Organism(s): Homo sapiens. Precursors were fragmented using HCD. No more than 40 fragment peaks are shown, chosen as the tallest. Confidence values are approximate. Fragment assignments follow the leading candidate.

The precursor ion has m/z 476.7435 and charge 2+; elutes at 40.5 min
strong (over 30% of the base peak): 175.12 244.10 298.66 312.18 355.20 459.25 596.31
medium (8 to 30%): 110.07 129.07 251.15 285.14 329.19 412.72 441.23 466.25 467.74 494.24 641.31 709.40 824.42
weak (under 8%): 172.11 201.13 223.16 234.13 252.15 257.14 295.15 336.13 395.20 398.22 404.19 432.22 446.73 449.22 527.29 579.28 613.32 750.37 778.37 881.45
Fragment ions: y1 at 175.12, y2 at 312.18, y3 at 459.25, y4 at 596.31, y4 2+ at 298.66, y5 at 709.40, y5 2+ at 355.20, y6 at 824.42, y6 2+ at 412.72, y7 at 881.45, y7 2+ at 441.23, b2 at 129.07, b3 at 244.10, b5 at 494.24, b6 at 641.31, b7 at 778.37, y2-NH3 at 295.15, y4-NH3 at 579.28, y7-H2O 2+ at 432.22, a5 at 466.25, a6 at 613.32, a7 at 750.37, prec-H2O 2+ at 467.74, int LH-CO at 223.16, int LH at 251.15, int HF-CO at 257.14, int HF at 285.14, int LHF at 398.22, imm. H at 110.07
Assignment: AGDLHFHR, secure
Modifications: none
Formula: C42H61N15O11
Precursor error: +5.2 ppm
Share of listed intensity explained: 93%
Cleavages seen: 7 of 7
Organism: Homo sapiens
Neutral mass: 951.472 Da